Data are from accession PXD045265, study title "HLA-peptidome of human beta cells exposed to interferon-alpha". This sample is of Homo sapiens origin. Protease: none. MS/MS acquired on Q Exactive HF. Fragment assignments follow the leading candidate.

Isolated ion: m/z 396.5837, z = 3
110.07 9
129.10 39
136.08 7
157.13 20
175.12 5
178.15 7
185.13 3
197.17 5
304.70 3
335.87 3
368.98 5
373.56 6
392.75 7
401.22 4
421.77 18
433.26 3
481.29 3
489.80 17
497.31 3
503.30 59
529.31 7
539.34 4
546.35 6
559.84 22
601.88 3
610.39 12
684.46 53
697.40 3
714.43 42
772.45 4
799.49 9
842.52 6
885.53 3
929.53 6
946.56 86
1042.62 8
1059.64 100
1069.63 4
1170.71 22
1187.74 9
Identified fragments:
y1 +R	175.12
y5	684.46
y6 +D	799.49
y7 +F	946.56
y8 +I	1059.64
b7	885.53
y4-NH3	539.34
y7-NH3	929.53
y8-NH3	1042.62
precursor	1187.74
Suggested sequence: KIFDKPRKR
Posterior probability: 99%
Modified residues: none | Formula: C54H94N18O12 | Error: -0.5 ppm | Explained intensity: 45% | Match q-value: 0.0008 | Protein match: Histone-lysine N-methyltransferase, H3 lysine-36 specific (NSD1, Q96L73) | Position in protein: 1463-1471 | Residues whose order the peaks leave open: K5-R7